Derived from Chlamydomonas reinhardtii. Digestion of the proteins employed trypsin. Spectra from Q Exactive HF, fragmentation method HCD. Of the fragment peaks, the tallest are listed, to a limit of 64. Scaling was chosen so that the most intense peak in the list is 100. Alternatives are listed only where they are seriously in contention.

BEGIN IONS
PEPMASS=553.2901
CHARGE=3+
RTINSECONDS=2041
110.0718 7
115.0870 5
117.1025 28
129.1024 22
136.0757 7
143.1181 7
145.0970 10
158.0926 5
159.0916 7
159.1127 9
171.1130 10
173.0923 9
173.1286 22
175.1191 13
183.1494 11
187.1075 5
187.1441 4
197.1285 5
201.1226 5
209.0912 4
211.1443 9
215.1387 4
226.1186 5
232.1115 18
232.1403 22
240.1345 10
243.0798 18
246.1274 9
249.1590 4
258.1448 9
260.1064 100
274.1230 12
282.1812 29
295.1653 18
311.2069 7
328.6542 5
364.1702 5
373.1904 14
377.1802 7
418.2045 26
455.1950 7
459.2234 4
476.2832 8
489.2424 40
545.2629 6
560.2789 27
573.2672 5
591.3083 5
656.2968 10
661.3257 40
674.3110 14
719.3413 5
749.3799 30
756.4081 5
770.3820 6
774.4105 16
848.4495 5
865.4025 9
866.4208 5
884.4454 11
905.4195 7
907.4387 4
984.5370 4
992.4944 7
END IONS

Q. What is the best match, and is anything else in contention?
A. NKDTNTPLLTAAGEGR - 0.99

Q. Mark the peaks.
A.
ion	m/z
y1	175.1191
y2	232.1403
y4	418.2045
y5	489.2424
y6	560.2789
y7	661.3257
y8	774.4105
b4	459.2234
b5	573.2672
b6	674.3110
b8	884.4454
y1-NH3	158.0926
b2-NH3	226.1186
b6-H2O	656.2968
b6-H2O^2+	328.6542
b7-H2O^2+	377.1802
Looks chimeric with: LGSVSADISTR [z=2] - b2 171.1130, b3 258.1448, y4 476.2832, y5 591.3083, y7 749.3799, y8 848.4495, y10 992.4944